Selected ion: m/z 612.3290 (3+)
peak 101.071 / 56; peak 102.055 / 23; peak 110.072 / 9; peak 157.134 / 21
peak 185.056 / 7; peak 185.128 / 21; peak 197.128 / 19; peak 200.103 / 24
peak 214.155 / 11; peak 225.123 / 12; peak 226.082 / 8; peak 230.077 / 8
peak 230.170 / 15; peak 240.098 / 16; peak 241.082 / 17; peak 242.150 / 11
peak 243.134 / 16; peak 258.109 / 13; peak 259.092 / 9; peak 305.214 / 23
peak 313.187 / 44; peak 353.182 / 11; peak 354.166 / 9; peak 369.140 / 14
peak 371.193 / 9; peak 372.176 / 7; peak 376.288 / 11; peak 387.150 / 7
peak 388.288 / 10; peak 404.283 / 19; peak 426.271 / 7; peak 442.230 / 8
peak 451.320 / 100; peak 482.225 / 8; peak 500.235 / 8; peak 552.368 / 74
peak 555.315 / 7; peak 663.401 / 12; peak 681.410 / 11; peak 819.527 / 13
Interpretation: IAQLEEQLDNETK(+304.21) - 99%
Chemical formula: C72[13C]7H132N18[15N]2O29
Precursor mass error: +0.4 ppm
Share of listed intensity explained: 84%
Backbone bonds with an ion: 7 of 12
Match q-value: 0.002
Precursor neutral mass: 1833.965 Da
Interpreted peaks: {"y1": 451.320, "y2": 552.368, "imm Q": 101.071, "b3": 313.187, "AQ internal": 200.103, "tag ion": 305.214, "imm E": 102.055, "b2": 185.128, "a2": 157.134, "EE-18 internal": 241.082, "LE internal": 243.134, "EQ-18 internal": 240.098, "EEQ-18 internal": 369.140, "EQ internal": 258.109, "y3-18": 663.401, "LE-18 internal": 225.123, "y3": 681.410, "QL internal": 242.150, "QL-28 internal": 214.155, "QLE-18 internal": 353.182, "EE internal": 259.092, "LEE-18 internal": 354.166, "QLE internal": 371.193, "QLEE internal": 500.235, "DN internal": 230.077, "AQLE internal": 442.230, "LEE internal": 372.176, "b4": 426.271, "b5": 555.315, "EEQ internal": 387.150}

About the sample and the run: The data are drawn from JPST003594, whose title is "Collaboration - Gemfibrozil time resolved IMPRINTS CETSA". The biological material was derived from Homo sapiens. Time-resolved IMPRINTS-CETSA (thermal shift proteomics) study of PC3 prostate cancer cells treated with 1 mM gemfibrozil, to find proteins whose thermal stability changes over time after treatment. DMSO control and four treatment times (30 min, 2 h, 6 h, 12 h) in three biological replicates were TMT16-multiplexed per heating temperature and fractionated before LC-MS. Proteolysis was carried out with trypsin. Which instrument and fragmentation? Q Exactive and HCD.